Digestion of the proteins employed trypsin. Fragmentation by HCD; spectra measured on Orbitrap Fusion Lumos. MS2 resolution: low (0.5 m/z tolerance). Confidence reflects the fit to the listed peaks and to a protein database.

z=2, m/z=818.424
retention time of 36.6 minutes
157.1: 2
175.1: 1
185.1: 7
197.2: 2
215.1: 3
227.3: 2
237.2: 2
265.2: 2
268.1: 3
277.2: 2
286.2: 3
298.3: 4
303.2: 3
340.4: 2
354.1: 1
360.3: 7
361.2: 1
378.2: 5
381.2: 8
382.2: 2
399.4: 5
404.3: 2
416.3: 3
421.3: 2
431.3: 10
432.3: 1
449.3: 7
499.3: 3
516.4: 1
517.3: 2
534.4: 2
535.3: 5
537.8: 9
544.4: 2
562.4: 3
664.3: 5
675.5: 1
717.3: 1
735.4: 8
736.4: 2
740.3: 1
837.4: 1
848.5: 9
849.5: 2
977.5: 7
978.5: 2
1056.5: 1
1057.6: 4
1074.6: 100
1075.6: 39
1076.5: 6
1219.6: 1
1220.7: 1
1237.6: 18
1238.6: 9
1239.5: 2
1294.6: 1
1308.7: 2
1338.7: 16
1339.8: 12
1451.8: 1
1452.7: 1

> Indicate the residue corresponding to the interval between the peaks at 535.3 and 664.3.
The peaks are 129.0 apart, matching glutamate (E) with residue mass 129.0.

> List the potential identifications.
LAITYPEIAEMQTR, 0.98

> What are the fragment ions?
* 175.1 = y(1)
* 185.1 = b(2)
* 298.3 = b(3)
* 381.2 = b(4)-H2O
* 382.2 = b(4)-H2O iso1
* 399.4 = b(4)
* 404.3 = y(3)
* 535.3 = y(4)
* 537.8 = y(9)++
* 544.4 = b(5)-H2O
* 562.4 = b(5)
* 664.3 = y(5)
* 735.4 = y(6)
* 736.4 = y(6) iso1
* 848.5 = y(7)
* 849.5 = y(7) iso1
* 977.5 = y(8)
* 978.5 = y(8) iso1
* 1057.6 = y(9)-NH3
* 1074.6 = y(9)
* 1075.6 = y(9) iso1
* 1237.6 = y(10)
* 1238.6 = y(10) iso1
* 1338.7 = y(11)
* 1339.8 = y(11) iso1